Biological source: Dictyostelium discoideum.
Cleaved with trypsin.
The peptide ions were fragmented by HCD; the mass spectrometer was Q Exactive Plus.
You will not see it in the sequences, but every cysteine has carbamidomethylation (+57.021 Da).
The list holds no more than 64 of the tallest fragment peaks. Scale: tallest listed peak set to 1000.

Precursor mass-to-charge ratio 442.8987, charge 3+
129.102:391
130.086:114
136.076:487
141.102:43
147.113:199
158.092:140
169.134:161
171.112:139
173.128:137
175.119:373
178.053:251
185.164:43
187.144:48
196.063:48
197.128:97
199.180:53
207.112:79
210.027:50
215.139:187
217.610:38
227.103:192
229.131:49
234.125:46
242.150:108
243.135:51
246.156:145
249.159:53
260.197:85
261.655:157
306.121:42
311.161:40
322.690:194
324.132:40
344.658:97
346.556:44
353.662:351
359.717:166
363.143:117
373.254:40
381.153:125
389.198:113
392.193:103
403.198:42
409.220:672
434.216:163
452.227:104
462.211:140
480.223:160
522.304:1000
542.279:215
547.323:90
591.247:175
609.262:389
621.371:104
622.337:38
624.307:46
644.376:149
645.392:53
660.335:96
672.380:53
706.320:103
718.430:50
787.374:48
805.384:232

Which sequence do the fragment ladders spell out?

The precursor's neutral mass is 1325.674 Da, given m/z 442.8987 and charge 3+.

y series, C-terminal residue first, counted from water plus a proton (19.018):
y1 175.119: +156.101 = R
y2 246.156: +71.037 = A
y3 409.220: +163.064 = Y
y4 522.304: +113.084 = L/I
y5 621.371: +99.067 = V
y6 718.430: +97.059 = P
MH+ - last y ion: 608.25 = a stretch of undetermined residues

From a start of one proton (1.007), the b ions read from the N-terminal end:
b(n) 324.132: +323.125 = a gap, perhaps H + W
b(n) 381.153: +57.021 = G
b(n) 480.223: +99.070 = V
b(n) 609.262: +129.039 = E
b(n) 706.320: +97.058 = P
b(n) 805.384: +99.064 = V

From these steps alone: {323.125}GVEPVLYAR. Mass does not tell L from I, so L stands for either.

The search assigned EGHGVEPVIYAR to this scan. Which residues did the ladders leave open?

323.125: EGH, 323.123 by calculation
Whole peptide: calculated 1325.673 Da, measured 1325.674.

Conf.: confident, 99%
Peak identities: 136.076 [Y immonium] | 158.092 [y1-NH3] | 169.134 [PV-CO internal] | 175.119 [y1] | 197.128 [PV internal] | 227.103 [EP internal] | 229.131 [y2-NH3] | 246.156 [y2] | 261.655 [y4++] | 306.121 [b3-H2O] | 324.132 [b3] | 344.658 [b7-H2O++] | 353.662 [b7++] | 359.717 [y6++] | 363.143 [b4-H2O] | 381.153 [b4] | 392.193 [y3-NH3] | 403.198 [b8++] | 409.220 [y3] | 452.227 [a5] | 462.211 [b5-H2O] | 480.223 [b5] | 522.304 [y4] | 591.247 [b6-H2O] | 609.262 [b6] | 621.371 [y5] | 706.320 [b7] | 718.430 [y6] | 787.374 [b8-H2O] | 805.384 [b8]